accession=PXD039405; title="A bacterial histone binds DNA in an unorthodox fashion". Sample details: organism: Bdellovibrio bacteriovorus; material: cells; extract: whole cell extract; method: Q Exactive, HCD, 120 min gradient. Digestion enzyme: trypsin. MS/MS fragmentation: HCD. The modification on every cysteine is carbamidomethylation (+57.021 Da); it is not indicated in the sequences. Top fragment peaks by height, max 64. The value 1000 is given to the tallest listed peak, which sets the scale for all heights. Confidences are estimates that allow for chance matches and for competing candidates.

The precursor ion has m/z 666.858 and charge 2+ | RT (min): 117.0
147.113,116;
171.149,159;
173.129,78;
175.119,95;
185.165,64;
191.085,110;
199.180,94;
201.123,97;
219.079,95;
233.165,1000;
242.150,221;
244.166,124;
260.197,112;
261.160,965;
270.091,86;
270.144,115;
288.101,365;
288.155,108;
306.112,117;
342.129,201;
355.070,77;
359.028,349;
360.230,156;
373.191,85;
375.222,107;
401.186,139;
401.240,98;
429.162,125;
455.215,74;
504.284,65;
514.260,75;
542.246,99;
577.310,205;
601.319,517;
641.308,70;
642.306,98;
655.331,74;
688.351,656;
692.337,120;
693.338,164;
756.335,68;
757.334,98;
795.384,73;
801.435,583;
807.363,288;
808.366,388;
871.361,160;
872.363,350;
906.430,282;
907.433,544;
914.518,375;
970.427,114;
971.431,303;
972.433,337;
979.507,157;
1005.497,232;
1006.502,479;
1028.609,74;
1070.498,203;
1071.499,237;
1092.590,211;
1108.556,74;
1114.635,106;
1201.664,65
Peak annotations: 147.113 is y1 +K, 260.197 is y2 +L, 375.222 is y3 +D, 601.319 is y5 +PE, 688.351 is y6 +S, 801.435 is y7 +I, 914.518 is y8 +L, 1114.635 is y10 +SL, 1201.664 is y11 +S, 219.079 is b2 +MS, 306.112 is b3 +S, 288.101 is b3-H2O, 401.186 is b4-H2O, 191.085 is a2, 270.144 is int. SSL-H2O, 288.155 is int. SSL, 342.129 is int. PED, 401.240 is int. SSLL, 429.162 is int. SPED, 455.215 is int. PEDL
Top hit: MSSLLISPEDLK
Certainty: high
Formula: C58H101N13O20S
Calculated mass: 1331.7007 Da
Explained intensity: 31%
Another precursor seems to contribute: FLVVDDFATM(+15.99)R (2+), giving 175.119 is y1, 261.160 is b2, 360.230 is b3, 641.308 is y5, 756.335 is y6, 871.361 is y7, 970.427 is y8